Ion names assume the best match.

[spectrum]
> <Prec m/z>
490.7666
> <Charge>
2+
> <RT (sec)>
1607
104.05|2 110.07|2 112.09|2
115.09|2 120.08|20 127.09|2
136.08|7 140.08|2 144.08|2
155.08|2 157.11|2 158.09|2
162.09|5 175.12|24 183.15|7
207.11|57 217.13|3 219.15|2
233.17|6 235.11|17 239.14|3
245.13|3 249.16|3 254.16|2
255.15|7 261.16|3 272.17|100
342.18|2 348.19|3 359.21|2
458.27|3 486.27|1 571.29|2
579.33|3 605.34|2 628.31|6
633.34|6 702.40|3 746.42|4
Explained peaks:
ion	m/z
y1+ +R	175.12
y2+ +P	272.17
y4+ +VD	486.27
y5+ +F	633.34
y6+ +I	746.42
b2+ +SF	235.11
b3+ +I	348.19
y1-H2O+	157.11
y1-NH3+	158.09
y2-H2O+	254.16
y2-NH3+	255.15
a2+	207.11
FI-CO internal	233.17
FI internal	261.16
immonium R-NH3	112.09
immonium F	120.08
Possible identities:
* SFIFVDPR, probability 98%
Modified residues: none
Molecular formula: C47H69N11O12
Theoretical neutral mass: 979.5127 Da
Cleavages seen: 5 of 7
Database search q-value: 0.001
Residues whose order the peaks leave open: S1-F2, V5-D6

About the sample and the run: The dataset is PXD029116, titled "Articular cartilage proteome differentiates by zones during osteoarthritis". Sample organism: Homo sapiens. Sample conditions: material: articular cartilage; extract: deep zone. Digestion protease: trypsin. MS/MS acquired on Q Exactive.